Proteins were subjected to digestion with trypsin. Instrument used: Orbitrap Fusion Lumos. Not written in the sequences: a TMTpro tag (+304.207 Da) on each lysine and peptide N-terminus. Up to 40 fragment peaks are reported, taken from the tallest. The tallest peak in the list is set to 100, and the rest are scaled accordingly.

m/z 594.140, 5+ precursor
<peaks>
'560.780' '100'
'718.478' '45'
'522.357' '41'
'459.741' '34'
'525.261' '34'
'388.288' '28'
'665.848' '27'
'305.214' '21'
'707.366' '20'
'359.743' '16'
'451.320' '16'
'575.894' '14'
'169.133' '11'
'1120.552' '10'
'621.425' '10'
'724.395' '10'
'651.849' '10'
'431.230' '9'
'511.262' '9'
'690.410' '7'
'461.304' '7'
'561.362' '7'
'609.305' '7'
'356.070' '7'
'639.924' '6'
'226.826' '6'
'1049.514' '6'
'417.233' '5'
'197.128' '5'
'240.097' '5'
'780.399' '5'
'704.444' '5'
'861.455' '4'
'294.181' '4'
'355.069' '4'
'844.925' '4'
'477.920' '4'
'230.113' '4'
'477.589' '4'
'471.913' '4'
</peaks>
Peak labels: 451.320 = y1+; 522.357 = y2+; 621.425 = y3+; 718.478 = y4+; 359.743 = y4++; 575.894 = y5++; 639.924 = y6++; 704.444 = y7++; 724.395 = b3+; 861.455 = b4+; 431.230 = b4++; 459.741 = b5++; 1049.514 = b6+; 525.261 = b6++; 1120.552 = b7+; 560.780 = b7++; 609.305 = b8++; 665.848 = b9++; 780.399 = b11++; 844.925 = b12++; 707.366 = b3-NH3+; 169.133 = internal PV-CO; 197.128 = internal PV; 230.113 = internal TQ; 690.410 = internal EQK; 305.214 = intact tag
Leading candidate: YQQHGMAPLTQEQKPVAK [99%]
Modified residues: only the fixed ones | Calculated mass: 2965.6629 Da | Backbone bonds with an ion: 14 of 17 | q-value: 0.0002 | Measured neutral mass: 2965.664 Da